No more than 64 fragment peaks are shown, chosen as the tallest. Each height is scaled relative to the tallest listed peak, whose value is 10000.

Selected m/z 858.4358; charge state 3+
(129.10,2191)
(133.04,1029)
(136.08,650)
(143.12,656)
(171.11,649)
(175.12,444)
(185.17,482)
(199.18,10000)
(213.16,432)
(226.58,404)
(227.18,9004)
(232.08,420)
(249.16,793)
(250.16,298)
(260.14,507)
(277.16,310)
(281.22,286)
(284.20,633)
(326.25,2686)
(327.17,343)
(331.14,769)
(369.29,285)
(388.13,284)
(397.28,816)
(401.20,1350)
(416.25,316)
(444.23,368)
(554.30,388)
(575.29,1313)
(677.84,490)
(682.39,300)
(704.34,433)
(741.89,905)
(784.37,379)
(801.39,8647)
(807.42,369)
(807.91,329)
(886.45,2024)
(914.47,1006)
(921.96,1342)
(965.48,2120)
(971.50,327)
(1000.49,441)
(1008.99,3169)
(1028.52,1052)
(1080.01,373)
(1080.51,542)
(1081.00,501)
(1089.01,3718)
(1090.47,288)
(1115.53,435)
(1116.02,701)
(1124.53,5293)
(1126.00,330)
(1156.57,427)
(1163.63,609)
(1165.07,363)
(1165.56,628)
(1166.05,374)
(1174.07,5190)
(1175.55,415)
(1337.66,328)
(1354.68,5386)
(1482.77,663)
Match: IIVAC[Carbamidomethyl]SSAGTMKPTQNLPEGQQSR
Reliability: secure, 99%
Other possibilities: n/a
Mods: carbamidomethylation on C5
Mass error: +4.6 ppm
Backbone bonds with an ion: 16 of 23
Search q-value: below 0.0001
Organism: Arabidopsis thaliana
Observed mass: 2572.286 Da
Order not shown by the fragments: G9-M11, P13-T14, G20-S23
Ions assigned:
199.18,a2
227.18,b2
801.39,y7
1354.68,y12
1124.53,y21(2+)
1174.07,y22(2+)
1089.01,y20(2+)
1008.99,y19(2+)
326.25,b3
965.48,y18(2+)
886.45,y16(2+)
401.20,y7(2+)
921.96,y17(2+)
575.29,y5
1028.52,y9
133.04,C(cam) immonium
914.47,y8
741.89,y13(2+)
397.28,b4
331.14,internal-VAC[Carbamidomethyl]
1116.02,y21-NH3(2+)
1482.77,y13
143.12,internal-VA-CO
171.11,internal-VA
284.20,internal-IVA
1165.56,y22-H2O(2+) M+1
1080.51,y20-NH3(2+)
260.14,internal-MK
677.84,y12(2+)
185.17,internal-IV-CO
175.12,y1
1000.49,y19-NH3(2+)
1115.53,y21-H2O(2+)
704.34,y6
213.16,internal-IV
1156.57,y10
232.08,internal-AC[Carbamidomethyl]
554.30,internal-PTQNL
1080.01,y20-H2O(2+)
444.23,internal-IVAC[Carbamidomethyl]
1165.07,y22-H2O(2+)
327.17,internal-PTQ
1337.66,y12-NH3
369.29,a4

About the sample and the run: Sample source (organism): Arabidopsis thaliana. The study asks how state transitions affect thylakoid protein turnover in Arabidopsis. In vivo 15N labelling was used to measure turnover rates in wild type Col-0 and in stn7-1 and tap38-1 knockout mutants, which are locked in State I and State II respectively. Only two wild-type runs, at labelling time points T0 and T1, are present here. Sample conditions: strain: Col-0; genotype: wild type; treatment: 15N metabolic labelling. The sample was digested using trypsin. MS2 spectra: HCD, acquired on Orbitrap Exploris 240.